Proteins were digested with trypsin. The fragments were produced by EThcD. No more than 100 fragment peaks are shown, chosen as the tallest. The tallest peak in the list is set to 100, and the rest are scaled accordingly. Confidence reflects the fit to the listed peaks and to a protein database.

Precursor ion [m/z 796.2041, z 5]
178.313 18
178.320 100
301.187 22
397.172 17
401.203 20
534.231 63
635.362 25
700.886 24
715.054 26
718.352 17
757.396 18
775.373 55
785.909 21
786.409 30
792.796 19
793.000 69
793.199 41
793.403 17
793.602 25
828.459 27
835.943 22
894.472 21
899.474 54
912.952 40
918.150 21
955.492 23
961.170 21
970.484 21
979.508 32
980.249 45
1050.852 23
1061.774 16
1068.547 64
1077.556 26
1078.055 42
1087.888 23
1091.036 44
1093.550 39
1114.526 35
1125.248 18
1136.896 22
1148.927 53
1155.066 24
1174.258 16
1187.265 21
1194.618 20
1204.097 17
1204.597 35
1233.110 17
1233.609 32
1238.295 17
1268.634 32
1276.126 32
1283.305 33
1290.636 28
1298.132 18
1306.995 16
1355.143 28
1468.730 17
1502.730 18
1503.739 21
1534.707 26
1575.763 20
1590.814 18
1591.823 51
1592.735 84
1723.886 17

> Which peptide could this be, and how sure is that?
  SYEHALGNPGANANIIANNEIQVGEDKVDVKEITPEK [0.99]

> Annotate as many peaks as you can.
c3 397.172, c4 534.231, z11^2+ 635.362, y12^2+ 700.886, c6 718.352, z13^2+ 757.396, c7 775.373, z14^2+ 785.909, z14^2+ 13C 786.409, precursor-NH3^5+ 792.796, precursor-NH3^5+ 13C 793.000, precursor-NH3^5+ 13C2 793.199, precursor-NH3^5+ 13C3 793.403, z7 828.459, z16^2+ 899.474, c18^2+ 912.952, z26^3+ 955.492, c30^3+ 1050.852, z30^3+ 1068.547, z19^2+ 1077.556, z19^2+ 13C 1078.055, c21^2+ 1091.036, c31^3+ 1093.550, c11 1114.526, z32^3+ 1125.248, z33^3+ 1148.927, c22^2+ 1155.066, c33^3+ 1174.258, z34^3+ 1194.618, c23^2+ 1204.597, c24^2+ 1233.110, c24^2+ 13C 1233.609, c36^3+ 1283.305, c26^2+ 1355.143, c28^2+ 1468.730, c30^2+ 1575.763

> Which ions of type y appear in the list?
y12.

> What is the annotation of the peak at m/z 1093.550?
It is c31^3+ at m/z 1093.550: the first 31 residues (SYEHALGNPGANANIIANNEIQVGEDKVDVK), charge 3+.

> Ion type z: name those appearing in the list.
z7, z11, z13, z14, z16, z19, z26, z30, z32, z33 and z34.